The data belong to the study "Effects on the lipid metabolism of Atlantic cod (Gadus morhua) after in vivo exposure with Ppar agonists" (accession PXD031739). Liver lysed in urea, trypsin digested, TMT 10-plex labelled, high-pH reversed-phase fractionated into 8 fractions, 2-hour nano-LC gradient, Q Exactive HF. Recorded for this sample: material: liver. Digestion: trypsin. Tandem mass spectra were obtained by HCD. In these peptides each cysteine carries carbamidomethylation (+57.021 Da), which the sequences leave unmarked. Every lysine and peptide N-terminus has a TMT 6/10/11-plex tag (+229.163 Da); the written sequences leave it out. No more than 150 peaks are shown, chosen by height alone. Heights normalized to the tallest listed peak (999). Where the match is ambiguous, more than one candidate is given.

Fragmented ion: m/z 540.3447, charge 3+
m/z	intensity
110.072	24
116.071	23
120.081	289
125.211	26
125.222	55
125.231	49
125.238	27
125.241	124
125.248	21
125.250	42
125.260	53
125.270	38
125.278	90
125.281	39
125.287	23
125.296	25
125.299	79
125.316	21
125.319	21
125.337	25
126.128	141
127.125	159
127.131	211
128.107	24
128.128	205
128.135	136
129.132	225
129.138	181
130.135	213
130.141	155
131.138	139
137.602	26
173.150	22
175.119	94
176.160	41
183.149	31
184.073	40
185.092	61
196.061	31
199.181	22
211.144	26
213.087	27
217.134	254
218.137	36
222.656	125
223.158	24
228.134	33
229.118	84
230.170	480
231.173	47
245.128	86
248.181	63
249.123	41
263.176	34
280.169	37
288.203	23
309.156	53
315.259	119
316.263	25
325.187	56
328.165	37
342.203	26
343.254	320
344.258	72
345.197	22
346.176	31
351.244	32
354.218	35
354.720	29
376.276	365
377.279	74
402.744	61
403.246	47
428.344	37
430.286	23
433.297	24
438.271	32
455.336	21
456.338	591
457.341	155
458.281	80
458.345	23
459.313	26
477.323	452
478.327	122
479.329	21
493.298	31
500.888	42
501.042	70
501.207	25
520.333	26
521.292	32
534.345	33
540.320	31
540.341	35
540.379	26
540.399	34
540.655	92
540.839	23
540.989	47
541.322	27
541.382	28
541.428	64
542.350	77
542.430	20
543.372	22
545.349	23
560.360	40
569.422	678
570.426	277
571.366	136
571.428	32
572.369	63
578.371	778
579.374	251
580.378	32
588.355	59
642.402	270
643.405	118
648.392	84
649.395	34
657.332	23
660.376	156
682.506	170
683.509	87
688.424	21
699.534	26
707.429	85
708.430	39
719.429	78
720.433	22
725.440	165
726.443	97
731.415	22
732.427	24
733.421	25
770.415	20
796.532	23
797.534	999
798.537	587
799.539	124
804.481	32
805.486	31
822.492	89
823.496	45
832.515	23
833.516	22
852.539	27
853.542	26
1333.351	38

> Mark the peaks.
120.081 Imm-F
126.128 reporter
127.125 reporter
127.131 reporter
128.128 reporter
128.135 reporter
129.132 reporter
129.138 reporter
130.135 reporter
130.141 reporter
131.138 reporter
185.092 internal DP-CO
213.087 internal DP
217.134 internal PF-CO
218.137 internal PF-CO 13C
229.118 internal LD
230.170 tag ion
231.173 tag ion 13C
245.128 internal PF
249.123 internal FT
315.259 a1+
316.263 a1+ 13C
328.165 internal PFT-H2O
342.203 internal ILD
343.254 b1+
344.258 b1+ 13C
346.176 internal PFT
354.218 y4-H2O++
354.720 y4-H2O++ 13C
376.276 y1+
377.279 y1+ 13C
402.744 y5-H2O++
403.246 y5-H2O++ 13C
428.344 a2+
456.338 b2+
457.341 b2+ 13C
458.345 b2+ 13C2
459.313 y2-H2O+
477.323 y2+
478.327 y2+ 13C
479.329 y2+ 13C2
534.345 precursor-H2O+++
540.341 precursor+++
560.360 y3-H2O+
569.422 b3+
570.426 b3+ 13C
571.428 b3+ 13C2
578.371 y3+
579.374 y3+ 13C
580.378 y3+ 13C2
682.506 b4+
683.509 b4+ 13C
707.429 y4-H2O+
708.430 y4-H2O+ 13C
725.440 y4+
726.443 y4+ 13C
797.534 b5+
798.537 b5+ 13C
799.539 b5+ 13C2
804.481 y5-H2O+
805.486 y5-H2O+ 13C
822.492 y5+
823.496 y5+ 13C

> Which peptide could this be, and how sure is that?
ILILDPFTTK
Conf.: secure

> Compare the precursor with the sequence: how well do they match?
The calculated m/z is 540.3443, so the error is +0.7 ppm.